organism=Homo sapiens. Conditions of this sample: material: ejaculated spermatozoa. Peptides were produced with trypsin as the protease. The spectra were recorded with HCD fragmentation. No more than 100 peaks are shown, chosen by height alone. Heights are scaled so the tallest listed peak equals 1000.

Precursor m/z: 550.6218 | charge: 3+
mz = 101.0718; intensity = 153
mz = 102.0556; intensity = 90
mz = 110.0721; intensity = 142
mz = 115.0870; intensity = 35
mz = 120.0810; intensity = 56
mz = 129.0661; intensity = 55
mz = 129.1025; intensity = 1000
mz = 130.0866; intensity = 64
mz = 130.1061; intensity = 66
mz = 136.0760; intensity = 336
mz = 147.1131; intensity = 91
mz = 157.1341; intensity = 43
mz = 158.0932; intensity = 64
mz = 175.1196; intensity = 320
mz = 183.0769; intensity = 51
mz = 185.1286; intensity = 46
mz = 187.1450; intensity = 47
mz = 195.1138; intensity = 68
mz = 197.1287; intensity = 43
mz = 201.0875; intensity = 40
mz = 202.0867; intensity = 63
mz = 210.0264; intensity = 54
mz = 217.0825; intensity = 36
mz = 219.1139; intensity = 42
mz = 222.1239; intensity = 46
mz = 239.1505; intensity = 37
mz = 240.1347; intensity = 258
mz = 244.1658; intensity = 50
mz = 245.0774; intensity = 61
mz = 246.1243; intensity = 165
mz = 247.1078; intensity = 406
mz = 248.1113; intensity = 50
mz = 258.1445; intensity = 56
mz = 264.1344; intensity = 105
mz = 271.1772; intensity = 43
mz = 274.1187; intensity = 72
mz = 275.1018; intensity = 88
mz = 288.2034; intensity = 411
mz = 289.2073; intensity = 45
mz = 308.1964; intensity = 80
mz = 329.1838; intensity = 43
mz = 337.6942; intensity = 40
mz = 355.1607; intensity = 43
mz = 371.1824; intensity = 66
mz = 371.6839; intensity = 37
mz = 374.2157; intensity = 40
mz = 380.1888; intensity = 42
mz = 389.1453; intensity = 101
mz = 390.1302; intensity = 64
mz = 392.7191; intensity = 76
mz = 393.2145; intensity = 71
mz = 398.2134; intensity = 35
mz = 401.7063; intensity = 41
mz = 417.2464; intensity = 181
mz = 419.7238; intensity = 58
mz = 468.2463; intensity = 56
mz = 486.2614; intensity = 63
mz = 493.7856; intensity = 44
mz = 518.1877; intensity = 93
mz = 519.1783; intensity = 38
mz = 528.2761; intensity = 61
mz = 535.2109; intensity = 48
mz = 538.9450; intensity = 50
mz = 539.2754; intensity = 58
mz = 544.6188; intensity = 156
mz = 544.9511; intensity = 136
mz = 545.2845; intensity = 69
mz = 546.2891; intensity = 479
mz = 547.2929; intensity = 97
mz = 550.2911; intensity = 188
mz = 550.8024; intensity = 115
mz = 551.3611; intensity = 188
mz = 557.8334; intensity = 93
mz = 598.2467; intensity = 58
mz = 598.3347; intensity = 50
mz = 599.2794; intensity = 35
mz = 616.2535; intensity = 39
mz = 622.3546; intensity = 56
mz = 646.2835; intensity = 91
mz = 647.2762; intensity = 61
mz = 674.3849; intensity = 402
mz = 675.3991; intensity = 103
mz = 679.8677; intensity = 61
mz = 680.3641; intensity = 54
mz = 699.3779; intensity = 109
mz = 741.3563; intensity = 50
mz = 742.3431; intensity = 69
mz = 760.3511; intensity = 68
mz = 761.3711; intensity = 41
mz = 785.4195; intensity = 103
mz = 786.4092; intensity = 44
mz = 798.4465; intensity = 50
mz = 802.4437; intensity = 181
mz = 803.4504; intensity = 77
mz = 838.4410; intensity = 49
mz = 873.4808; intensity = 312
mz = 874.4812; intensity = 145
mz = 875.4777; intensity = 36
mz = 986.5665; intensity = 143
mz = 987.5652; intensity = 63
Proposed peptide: QYDEKLAQKEELR
Confidence: high
Calculated mass: 1648.8420 Da
Mass error: +0.9 ppm
Share of listed intensity explained: 56%
Cleavages seen: 11 of 12
Protein: Dynein axonemal heavy chain 2 (DNAH2, Q9P225)
Position in protein: 3254-3266
Taxon: Homo sapiens
Residues the ladder does not order: Q1-Y2
Labelled peaks: 175.1196 is y1, 288.2034 is y2, 417.2464 is y3, 546.2891 is y4, 674.3849 is y5, 337.6942 is y5 2+, 802.4437 is y6, 873.4808 is y7, 986.5665 is y8, 493.7856 is y8 2+, 557.8334 is y9 2+, 622.3546 is y10 2+, 679.8677 is y11 2+, 158.0932 is y1-NH3, 271.1772 is y2-NH3, 528.2761 is y4-H2O, 329.1838 is y5-NH3 2+, 785.4195 is y6-NH3, 392.7191 is y6-H2O 2+, 393.2145 is y6-NH3 2+, 274.1187 is b2-H2O, 275.1018 is b2-NH3, 389.1453 is b3-H2O, 390.1302 is b3-NH3, 518.1877 is b4-H2O, 519.1783 is b4-NH3, 646.2835 is b5-H2O, 760.3511 is b6-NH3, 380.1888 is b6-H2O 2+, 101.0718 is a1, 264.1344 is a2, 544.6188 is parent-H2O 3+, 157.1341 is LA-CO internal, 185.1286 is LA internal, 217.0825 is DE-CO internal, 240.1347 is EK-H2O internal, 245.0774 is DE internal, 258.1445 is EK internal, 102.0556 is imm E, 136.0760 is imm Y, 289.2073 is y2 isotope, 544.9511 is parent-H2O 3+ isotope, 545.2845 is parent-H2O 3+ 2nd isotope, 547.2929 is y4 isotope, 680.3641 is y11 2+ isotope, 803.4504 is y6 isotope, 874.4812 is y7 isotope, 875.4777 is y7 2nd isotope, 987.5652 is y8 isotope